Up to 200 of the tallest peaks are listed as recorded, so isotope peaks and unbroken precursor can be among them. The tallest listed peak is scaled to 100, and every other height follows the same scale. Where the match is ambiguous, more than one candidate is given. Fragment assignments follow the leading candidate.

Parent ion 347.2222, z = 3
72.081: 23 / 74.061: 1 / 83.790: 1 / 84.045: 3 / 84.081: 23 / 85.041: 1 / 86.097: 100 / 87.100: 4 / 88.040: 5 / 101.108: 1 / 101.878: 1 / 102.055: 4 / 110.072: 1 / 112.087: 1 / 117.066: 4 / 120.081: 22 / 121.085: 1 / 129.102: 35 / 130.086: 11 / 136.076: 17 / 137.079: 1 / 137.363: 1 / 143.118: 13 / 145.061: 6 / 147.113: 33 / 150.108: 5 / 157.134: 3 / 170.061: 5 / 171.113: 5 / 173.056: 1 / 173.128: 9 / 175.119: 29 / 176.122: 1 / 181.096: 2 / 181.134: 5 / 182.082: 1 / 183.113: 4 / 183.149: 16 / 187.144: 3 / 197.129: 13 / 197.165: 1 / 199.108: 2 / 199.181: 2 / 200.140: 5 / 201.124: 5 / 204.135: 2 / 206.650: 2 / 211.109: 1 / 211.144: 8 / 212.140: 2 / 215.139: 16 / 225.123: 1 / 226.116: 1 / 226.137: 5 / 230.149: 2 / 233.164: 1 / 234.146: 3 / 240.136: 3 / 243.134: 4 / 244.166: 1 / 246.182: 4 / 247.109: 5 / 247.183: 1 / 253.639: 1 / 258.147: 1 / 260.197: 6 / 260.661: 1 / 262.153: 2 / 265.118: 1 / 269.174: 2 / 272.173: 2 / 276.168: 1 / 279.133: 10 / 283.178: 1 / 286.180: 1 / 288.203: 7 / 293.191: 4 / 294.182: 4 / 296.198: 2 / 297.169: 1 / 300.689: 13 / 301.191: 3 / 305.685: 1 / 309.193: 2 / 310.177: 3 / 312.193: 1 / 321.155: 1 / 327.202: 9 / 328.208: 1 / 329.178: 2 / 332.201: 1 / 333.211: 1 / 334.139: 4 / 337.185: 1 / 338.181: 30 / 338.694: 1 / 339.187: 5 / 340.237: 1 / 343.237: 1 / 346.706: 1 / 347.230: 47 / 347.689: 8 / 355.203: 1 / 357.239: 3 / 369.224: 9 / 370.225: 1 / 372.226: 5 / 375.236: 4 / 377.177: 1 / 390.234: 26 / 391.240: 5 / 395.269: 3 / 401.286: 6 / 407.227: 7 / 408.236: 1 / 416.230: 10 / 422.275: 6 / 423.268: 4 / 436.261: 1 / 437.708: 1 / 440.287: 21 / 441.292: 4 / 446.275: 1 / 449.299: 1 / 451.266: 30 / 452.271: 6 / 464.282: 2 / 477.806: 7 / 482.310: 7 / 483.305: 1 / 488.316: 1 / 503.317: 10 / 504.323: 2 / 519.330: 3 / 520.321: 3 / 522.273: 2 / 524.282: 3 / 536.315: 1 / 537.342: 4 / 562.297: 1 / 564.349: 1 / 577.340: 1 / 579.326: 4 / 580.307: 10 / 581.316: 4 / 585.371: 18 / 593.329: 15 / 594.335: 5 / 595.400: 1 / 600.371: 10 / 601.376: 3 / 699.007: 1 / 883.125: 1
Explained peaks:
147.113 → y1
74.061 → y1^2+
246.182 → y2
333.211 → y3
390.234 → y4
503.317 → y5
600.371 → y6
300.689 → y6^2+
230.149 → b2
327.202 → b3
440.287 → b4
537.342 → b5
269.174 → b5^2+
129.102 → y1-H2O
130.086 → y1-NH3
372.226 → y4-H2O
212.140 → b2-H2O
309.193 → b3-H2O
310.177 → b3-NH3
422.275 → b4-H2O
519.330 → b5-H2O
260.661 → b5-NH3^2+
101.108 → a1
294.182 → internal TPL-H2O
312.193 → internal TPL
72.081 → Imm-V
84.081 → Imm-K-NH3
86.097 → Imm-L/I
87.100 → Imm-L/I M+1
247.183 → y2 M+1
301.191 → y6^2+ M+1
328.208 → b3 M+1
391.240 → y4 M+1
441.292 → b4 M+1
504.323 → y5 M+1
601.376 → y6 M+1
Likeliest peptide: KTPLPIGSVK 99%
Formula: C48H86N12O13 | Precursor mass error: +1.0 ppm | Bond coverage: 8 of 9 | From protein: Uncharacterized protein (PSYICH_LOCUS4384, A0A9P0CR35) | Location: 338-347 | Taxon: Psylliodes chrysocephalus | Measured neutral mass: 1038.645 Da
Further peaks fit a co-eluting peptide: SGLAKPLLSR [z=3] - b2 145.061, y1 175.119, b3 258.147, y2 262.153, y3 375.236, y4 488.316, y5 585.371

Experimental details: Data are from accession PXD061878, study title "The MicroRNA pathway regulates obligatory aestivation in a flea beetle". Species of origin: Psylliodes chrysocephalus. Digestion enzyme: trypsin. The spectra come from Q Exactive, and fragmentation was by HCD.